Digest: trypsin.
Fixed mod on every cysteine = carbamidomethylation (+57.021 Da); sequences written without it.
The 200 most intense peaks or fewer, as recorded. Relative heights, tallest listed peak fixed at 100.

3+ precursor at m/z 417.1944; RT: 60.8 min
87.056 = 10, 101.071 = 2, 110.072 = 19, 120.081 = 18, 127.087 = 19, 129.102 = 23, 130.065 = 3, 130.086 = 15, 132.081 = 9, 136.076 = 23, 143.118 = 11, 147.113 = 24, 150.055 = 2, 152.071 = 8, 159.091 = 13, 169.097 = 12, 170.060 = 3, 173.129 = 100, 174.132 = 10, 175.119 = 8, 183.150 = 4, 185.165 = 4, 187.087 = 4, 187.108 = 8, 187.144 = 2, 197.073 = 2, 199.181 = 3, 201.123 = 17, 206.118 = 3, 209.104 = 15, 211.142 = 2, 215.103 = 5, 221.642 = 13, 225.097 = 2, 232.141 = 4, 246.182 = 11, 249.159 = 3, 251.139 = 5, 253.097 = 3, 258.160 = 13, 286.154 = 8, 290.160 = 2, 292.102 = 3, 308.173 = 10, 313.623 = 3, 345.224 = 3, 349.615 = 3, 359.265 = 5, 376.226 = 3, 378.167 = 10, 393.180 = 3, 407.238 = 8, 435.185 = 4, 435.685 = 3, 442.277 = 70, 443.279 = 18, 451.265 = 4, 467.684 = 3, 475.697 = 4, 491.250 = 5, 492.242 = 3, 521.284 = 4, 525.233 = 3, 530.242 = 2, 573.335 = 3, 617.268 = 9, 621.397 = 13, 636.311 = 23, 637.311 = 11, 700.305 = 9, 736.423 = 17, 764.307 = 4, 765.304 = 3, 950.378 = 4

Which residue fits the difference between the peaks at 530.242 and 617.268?
Subtraction gives 87.026, which matches the residue mass of serine (S) (87.032).

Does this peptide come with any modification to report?
Yes, report oxidation on M5.

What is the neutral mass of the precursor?
That works out to 1248.561 Da: (m/z − 1.00728) × 3.

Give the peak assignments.
110.072 imm(H), 129.102 y1-H2O+, 130.086 y1-NH3+, 147.113 y1+, 159.091 imm(W), 173.129 a2+, 174.132 a2+ isotope, 201.123 b2+, 393.180 y3+, 475.697 y7++, 525.233 y8++, 530.242 y4+, 617.268 y5+, 700.305 y6-CH4SO+, 764.307 y6+, 765.304 y6+ isotope, 950.378 y7+

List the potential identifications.
SLVWM[+15.9949]SHMDK [99%]

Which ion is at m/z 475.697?
At m/z 475.697: y7++, corresponding to the last 7 residues (WMSHMDK), charge 2+.

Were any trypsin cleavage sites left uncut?
None were missed.

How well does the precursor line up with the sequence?
Theoretical m/z = 417.1950, thus error = -1.4 ppm.

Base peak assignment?
At m/z 173.129: a2+, corresponding to the first 2 residues (SL), charge 1+, minus CO.